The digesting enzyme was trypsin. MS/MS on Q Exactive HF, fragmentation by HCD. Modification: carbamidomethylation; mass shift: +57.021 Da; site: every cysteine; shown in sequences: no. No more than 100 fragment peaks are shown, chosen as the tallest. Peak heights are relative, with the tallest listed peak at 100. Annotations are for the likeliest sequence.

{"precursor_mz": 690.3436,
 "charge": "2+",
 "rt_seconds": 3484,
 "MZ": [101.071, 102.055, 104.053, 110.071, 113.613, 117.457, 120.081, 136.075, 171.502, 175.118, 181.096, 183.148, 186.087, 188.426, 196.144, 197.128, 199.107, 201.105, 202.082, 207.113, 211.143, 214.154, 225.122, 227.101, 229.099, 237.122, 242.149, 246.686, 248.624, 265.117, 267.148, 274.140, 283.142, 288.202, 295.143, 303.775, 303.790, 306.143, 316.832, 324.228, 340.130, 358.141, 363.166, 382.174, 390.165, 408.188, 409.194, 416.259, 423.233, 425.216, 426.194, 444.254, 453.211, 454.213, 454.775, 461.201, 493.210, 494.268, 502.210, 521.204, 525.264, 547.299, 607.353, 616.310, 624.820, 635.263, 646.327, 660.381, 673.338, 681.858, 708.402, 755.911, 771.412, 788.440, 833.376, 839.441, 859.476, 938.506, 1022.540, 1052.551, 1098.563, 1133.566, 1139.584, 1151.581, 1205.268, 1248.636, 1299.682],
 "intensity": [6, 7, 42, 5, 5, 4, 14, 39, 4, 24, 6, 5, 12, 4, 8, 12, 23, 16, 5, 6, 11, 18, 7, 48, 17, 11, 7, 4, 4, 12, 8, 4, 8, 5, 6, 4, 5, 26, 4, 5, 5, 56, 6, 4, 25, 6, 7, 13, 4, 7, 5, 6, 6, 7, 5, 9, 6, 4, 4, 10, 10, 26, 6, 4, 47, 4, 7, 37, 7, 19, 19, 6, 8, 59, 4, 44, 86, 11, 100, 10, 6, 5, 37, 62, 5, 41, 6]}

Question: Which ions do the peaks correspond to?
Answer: {"175.118": "y1", "288.202": "y2", "416.259": "y3", "547.299": "y4", "660.381": "y5", "788.440": "y6", "859.476": "y7", "1022.540": "y8", "1151.581": "y9", "1248.636": "y10", "624.820": "y10^2", "229.099": "b2", "358.141": "b3", "521.204": "b4", "833.376": "b7", "771.412": "y6-NH3", "1133.566": "y9-H2O", "616.310": "y10-NH3^2", "340.130": "b3-H2O", "201.105": "a2", "493.210": "a4", "199.107": "int PE-CO", "214.154": "int QL-CO", "227.101": "int PE", "242.149": "int QL", "363.166": "int YAQ", "390.165": "int PEY", "461.201": "int PEYA", "101.071": "immonium Q", "102.055": "immonium E", "104.053": "immonium M", "136.075": "immonium Y"}

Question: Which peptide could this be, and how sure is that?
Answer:
  MPEYAQLMQIR (near certain, 99%)

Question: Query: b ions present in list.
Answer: b2, b3, b4 and b7.

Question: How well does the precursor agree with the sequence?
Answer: By calculation the m/z is 690.3441, which means an error of -0.8 ppm.

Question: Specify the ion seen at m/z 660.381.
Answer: The identity of the m/z 660.381 peak is y5: the last 5 residues (LMQIR), charge 1+.

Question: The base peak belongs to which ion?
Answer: m/z 1022.540 is due to y8, that is, the last 8 residues (YAQLMQIR), charge 1+.